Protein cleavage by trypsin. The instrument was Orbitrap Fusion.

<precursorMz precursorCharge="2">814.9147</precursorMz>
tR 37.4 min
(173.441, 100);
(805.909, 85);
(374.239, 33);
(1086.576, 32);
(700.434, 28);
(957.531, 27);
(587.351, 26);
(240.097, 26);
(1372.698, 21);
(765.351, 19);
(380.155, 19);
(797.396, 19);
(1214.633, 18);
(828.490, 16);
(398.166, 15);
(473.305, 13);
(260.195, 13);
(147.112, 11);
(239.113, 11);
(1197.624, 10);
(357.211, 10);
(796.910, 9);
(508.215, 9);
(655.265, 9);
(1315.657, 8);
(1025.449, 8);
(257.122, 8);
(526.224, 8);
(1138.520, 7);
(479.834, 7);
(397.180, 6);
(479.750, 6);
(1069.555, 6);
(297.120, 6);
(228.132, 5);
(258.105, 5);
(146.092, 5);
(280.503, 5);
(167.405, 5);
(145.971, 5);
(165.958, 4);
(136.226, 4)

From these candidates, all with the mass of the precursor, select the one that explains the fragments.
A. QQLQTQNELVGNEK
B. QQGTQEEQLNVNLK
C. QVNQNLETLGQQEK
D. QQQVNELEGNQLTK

B.

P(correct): 0.99
Fragment matches: 147.112 (y1 +K), 260.195 (y2 +L), 374.239 (y3 +N), 473.305 (y4 +V), 587.351 (y5 +N), 700.434 (y6 +L), 828.490 (y7 +Q), 957.531 (y8 +E), 1086.576 (y9 +E), 1214.633 (y10 +Q), 1372.698 (y12 +GT), 257.122 (b2 +QQ), 357.211 (y3-NH3), 1069.555 (y9-NH3), 239.113 (b2-H2O), 240.097 (b2-NH3), 297.120 (b3-NH3), 397.180 (b4-H2O), 398.166 (b4-NH3), 526.224 (b5-NH3), 655.265 (b6-NH3), 1025.449 (b9-NH3), 1138.520 (b10-H2O), 805.909 (parent-H2O++), 228.132 (internal-LN), 258.105 (internal-QE)